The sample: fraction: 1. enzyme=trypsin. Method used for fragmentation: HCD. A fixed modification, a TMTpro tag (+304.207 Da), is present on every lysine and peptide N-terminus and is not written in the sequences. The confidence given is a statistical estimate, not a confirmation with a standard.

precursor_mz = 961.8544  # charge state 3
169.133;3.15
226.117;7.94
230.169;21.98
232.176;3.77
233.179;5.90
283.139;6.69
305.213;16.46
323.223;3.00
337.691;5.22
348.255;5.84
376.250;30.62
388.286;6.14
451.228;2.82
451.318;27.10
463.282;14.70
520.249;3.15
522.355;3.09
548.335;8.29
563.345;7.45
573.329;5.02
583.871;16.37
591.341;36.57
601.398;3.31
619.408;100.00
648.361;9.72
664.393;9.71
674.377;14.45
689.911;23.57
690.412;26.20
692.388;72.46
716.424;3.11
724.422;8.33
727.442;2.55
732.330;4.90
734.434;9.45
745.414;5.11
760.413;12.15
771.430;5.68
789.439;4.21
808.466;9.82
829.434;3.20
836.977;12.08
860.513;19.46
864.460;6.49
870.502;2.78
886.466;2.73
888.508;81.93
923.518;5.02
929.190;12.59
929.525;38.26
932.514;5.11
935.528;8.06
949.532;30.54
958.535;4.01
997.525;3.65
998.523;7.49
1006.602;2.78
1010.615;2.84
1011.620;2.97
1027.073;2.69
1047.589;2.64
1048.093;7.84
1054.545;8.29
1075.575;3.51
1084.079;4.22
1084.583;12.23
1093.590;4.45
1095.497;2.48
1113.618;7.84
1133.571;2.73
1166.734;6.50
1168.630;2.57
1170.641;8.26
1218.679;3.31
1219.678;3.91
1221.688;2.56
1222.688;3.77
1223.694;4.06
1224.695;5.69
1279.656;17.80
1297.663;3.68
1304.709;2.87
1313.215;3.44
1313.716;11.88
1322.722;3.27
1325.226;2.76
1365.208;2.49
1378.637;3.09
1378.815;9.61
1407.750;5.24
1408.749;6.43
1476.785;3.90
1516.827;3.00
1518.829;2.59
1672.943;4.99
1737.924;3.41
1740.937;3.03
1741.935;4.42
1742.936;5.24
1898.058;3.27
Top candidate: ASQTPVPQGPAS(ph)PDKDPAK
P(correct): 99%
PTMs: phosphorylation on S12 | Chemical formula: C105[13C]21H207N26[15N]6O41P | Theoretical neutral mass: 2882.5361 Da | Precursor mass error: +1.8 ppm | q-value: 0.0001
Peak assignments:
226.117  internal-PQ
283.139  internal-PQG
305.213  cleaved tag
348.255  a1
376.250  b1
451.228  internal-PQGPA
451.318  y1
463.282  b2
522.355  y2
548.335  internal-DK
563.345  a3
573.329  b3-H2O
583.871  y5++
591.341  b3
601.398  y3-H2O
619.408  y3
664.393  a4
674.377  b4-H2O
689.911  y7++
690.412  y7++ 13C
692.388  b4
716.424  y4-H2O
724.422  y8-H3PO4++
734.434  y4
760.413  internal-PDKD
771.430  b5-H2O
789.439  b5
808.466  y10-H3PO4++
836.977  y11-H3PO4++
860.513  a6
870.502  b6-H2O
888.508  b6
929.190  p-H3PO4+++
929.525  p-H3PO4+++ 13C
949.532  y13-H3PO4++
998.523  y13++
1047.589  y15-H3PO4++
1084.079  b16-H3PO4++
1113.618  b8
1166.734  y5
1170.641  b9
1378.815  y7
1407.750  b12-H3PO4
1408.749  b12-H3PO4 13C
1672.943  y11-H3PO4
1898.058  y13-H3PO4